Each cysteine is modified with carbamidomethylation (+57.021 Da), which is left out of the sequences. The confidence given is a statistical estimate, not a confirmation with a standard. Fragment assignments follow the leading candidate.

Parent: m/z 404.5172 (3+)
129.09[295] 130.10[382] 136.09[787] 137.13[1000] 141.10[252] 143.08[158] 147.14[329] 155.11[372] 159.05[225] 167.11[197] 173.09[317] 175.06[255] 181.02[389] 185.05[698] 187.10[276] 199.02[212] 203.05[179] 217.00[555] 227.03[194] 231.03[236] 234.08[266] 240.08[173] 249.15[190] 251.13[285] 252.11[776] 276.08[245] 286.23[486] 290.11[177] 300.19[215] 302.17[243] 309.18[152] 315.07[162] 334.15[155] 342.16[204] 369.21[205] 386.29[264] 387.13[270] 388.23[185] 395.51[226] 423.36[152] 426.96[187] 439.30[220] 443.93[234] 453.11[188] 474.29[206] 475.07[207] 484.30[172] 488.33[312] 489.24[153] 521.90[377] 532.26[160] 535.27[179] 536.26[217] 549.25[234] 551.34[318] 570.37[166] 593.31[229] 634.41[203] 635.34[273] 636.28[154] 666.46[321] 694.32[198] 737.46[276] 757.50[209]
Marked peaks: 155.11 -> y1 +K[Label:13C(6)15N(2)], 252.11 -> y2 +P, 551.34 -> y4 +YK[Label:13C(6)15N(2)], 666.46 -> y5 +D, 737.46 -> y6 +A, 369.21 -> y6²⁺, 426.96 -> y7²⁺ +D, 484.30 -> y8²⁺ +D, 475.07 -> b4, 137.13 -> y1-H2O, 227.03 -> b2-H2O, 217.00 -> a2, 136.09 -> imm. Y
Top hit: DEDDADYK[Label:13C(6)15N(2)]PK[Label:13C(6)15N(2)] (prob. 99%)
Modified residues: a heavy SILAC label on K8 and a heavy SILAC label on K10 | Molecular formula: C38[13C]12H74N8[15N]4O22 | Precursor mass error: -2.2 ppm | Share of listed intensity explained: 30% | Bond coverage: 7 of 9 | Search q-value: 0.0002 | Organism: Homo sapiens | Precursor neutral mass: 1210.530 Da

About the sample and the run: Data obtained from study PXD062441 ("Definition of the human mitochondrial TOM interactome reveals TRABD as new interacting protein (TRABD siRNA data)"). The sample derives from Homo sapiens. Sample conditions: strain: HEK293 Flp-In T-REx; material: whole cell lysate; medium: SILAC DMEM high glucose with 10% dialyzed FBS; time: 72 h after siRNA transfection; silac mix: TRABD siRNA versus non-targeting siRNA. The digest was prepared with trypsin. Which instrument and fragmentation? Orbitrap Ascend and HCD. The fragment scans are low resolution (about ±0.5 m/z).